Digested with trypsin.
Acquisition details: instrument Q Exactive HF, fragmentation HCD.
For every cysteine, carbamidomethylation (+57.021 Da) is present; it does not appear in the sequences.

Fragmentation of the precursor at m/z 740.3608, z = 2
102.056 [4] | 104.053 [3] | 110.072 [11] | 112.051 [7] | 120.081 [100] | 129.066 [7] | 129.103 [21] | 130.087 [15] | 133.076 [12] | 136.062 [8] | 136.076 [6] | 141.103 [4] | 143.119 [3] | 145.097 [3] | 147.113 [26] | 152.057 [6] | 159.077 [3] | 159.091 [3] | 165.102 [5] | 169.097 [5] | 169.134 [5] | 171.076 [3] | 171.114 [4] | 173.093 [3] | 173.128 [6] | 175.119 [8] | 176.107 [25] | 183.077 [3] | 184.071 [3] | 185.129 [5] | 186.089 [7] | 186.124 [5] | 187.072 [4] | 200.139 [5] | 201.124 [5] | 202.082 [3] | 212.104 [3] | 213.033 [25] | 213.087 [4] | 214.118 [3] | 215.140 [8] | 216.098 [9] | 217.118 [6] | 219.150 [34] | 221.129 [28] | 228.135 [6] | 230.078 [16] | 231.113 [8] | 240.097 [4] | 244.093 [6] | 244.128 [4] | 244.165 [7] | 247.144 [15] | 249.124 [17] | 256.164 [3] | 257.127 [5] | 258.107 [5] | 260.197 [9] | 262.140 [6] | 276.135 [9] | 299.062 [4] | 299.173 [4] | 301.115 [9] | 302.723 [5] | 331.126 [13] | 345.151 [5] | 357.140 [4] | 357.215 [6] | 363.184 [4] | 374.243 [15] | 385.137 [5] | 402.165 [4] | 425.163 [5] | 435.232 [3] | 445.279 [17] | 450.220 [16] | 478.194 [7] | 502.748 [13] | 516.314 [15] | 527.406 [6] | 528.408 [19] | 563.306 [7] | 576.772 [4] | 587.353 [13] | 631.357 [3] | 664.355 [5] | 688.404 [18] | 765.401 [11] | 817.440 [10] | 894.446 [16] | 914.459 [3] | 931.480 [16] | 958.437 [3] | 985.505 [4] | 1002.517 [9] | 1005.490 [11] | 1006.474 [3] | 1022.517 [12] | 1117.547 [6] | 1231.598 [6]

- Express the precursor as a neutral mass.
  By the relation M = (m/z − 1.00728) × 2, M is 1478.707 Da.

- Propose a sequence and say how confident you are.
  FTNDANETAAANLK - confident, 99%

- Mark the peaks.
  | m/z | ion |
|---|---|
| 102.056 | E immonium |
| 120.081 | F immonium |
| 129.103 | y1-H2O |
| 130.087 | y1-NH3 |
| 147.113 | y1 |
| 214.118 | int. AAA |
| 221.129 | a2 |
| 231.113 | b2-H2O |
| 244.128 | int. TAA |
| 249.124 | b2 |
| 257.127 | int. AAN |
| 260.197 | y2 |
| 299.173 | int. ANL |
| 301.115 | int. NDA |
| 331.126 | int. TND |
| 345.151 | b3-H2O |
| 357.215 | y3-NH3 |
| 374.243 | y3 |
| 402.165 | int. TNDA |
| 445.279 | y4 |
| 478.194 | b4 |
| 516.314 | y5 |
| 587.353 | y6 |
| 688.404 | y7 |
| 817.440 | y8 |
| 914.459 | y9-NH3 |
| 931.480 | y9 |
| 985.505 | y10-NH3 |
| 1002.517 | y10 |
| 1117.547 | y11 |
| 1231.598 | y12 |

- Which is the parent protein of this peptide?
  5'-3' exoribonuclease 2 homolog (xrn-2, Q9U299, Caenorhabditis elegans), residues 482 to 495.

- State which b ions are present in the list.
  b2 and b4.

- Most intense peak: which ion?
  Peak m/z 120.081 -> F immonium: the immonium ion of phenylalanine.

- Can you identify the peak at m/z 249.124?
  Assignment for m/z 249.124: b2, i.e. the first 2 residues (FT), charge 1+.